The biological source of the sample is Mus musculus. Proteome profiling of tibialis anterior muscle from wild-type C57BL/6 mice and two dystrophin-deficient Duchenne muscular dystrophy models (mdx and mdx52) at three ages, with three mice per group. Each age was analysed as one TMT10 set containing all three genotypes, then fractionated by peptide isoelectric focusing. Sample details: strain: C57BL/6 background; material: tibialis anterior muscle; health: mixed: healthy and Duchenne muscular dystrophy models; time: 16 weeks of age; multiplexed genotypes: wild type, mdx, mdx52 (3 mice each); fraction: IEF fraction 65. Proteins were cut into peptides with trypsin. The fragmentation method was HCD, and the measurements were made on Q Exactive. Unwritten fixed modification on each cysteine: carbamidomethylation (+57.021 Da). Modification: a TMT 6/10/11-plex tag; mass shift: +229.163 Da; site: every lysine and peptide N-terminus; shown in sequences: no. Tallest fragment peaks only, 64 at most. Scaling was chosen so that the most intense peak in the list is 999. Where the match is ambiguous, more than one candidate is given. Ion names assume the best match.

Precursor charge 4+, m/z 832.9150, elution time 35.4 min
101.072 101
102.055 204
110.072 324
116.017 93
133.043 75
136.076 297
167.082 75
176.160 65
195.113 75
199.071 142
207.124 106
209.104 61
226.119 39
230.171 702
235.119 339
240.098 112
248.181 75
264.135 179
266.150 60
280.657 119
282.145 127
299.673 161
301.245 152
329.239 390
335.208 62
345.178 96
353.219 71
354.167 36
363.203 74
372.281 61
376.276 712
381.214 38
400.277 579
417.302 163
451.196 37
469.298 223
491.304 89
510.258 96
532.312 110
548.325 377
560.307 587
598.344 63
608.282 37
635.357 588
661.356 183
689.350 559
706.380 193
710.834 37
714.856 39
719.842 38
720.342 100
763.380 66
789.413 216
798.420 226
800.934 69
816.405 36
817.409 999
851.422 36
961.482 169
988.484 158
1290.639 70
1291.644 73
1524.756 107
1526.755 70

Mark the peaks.
376.276 → y1 +K
491.304 → y2 +D
548.325 → y3 +G
635.357 → y4 +S
798.420 → y5 +Y
961.482 → y6 +Y
1290.639 → y9 +SEI
1524.756 → y11 +PH
329.239 → b1 +V
400.277 → b2 +A
560.307 → b3 +C
689.350 → b4 +E
817.409 → b5 +Q
266.150 → y3-NH3^2
301.245 → a1
372.281 → a2
532.312 → a3
661.356 → a4
789.413 → a5
195.113 → int. PP
207.124 → int. HP-CO
209.104 → int. AH
226.119 → int. QP
235.119 → int. HP
264.135 → int. PPS-H2O
282.145 → int. PPS
381.214 → int. PPSV
451.196 → int. PHSE
510.258 → int. PPSVE
101.072 → imm Q
102.055 → imm E
110.072 → imm H
133.043 → imm C(cam)
136.076 → imm Y
230.171 → cleaved tag
1291.644 → y9 isotope

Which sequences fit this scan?
VACEQPPSVENGVAHPHSEIYYSGDK (99%)

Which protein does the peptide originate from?
Coagulation factor XIII B chain (F13b, Q07968), residues 335 to 360.

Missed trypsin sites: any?
No, none.